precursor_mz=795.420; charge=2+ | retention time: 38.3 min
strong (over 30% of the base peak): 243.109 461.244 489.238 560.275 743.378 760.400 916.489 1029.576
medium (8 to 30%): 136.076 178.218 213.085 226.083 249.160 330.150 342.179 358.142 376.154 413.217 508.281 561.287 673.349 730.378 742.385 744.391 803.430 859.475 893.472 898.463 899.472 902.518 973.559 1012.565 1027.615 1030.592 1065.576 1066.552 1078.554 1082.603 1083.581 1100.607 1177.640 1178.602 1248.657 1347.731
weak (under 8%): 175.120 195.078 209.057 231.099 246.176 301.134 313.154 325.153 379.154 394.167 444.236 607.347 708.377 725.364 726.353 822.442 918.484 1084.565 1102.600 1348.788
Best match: NQVAVNAANTVFDVK (confidence 0.99)
Calculated mass: 1588.8209 Da; Intensity explained: 24%; Source protein: Heat shock protein 70-2 (HSP70-2, V9VFS4); Position in protein: 57-71
Peak annotations: b2-NH3 (226.083) | b2 (243.109) | y2 (246.176) | b3-NH3 (325.153) | b3 (342.179) | b4 (413.217) | int. VFDV (461.244) | y4 (508.281) | y5 (607.347) | y7 (822.442) | y8 (893.472) | y10 (1078.554) | y11 (1177.640) | y12 (1248.657) | y13 (1347.731)

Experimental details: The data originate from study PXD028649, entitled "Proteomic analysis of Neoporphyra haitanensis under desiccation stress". Organism(s): Pyropia haitanensis. Conditions of this sample: material: thalli; treatment: hydrated (control). Proteolysis was carried out with trypsin. Mass spectrometer Orbitrap Fusion Lumos, fragmentation HCD.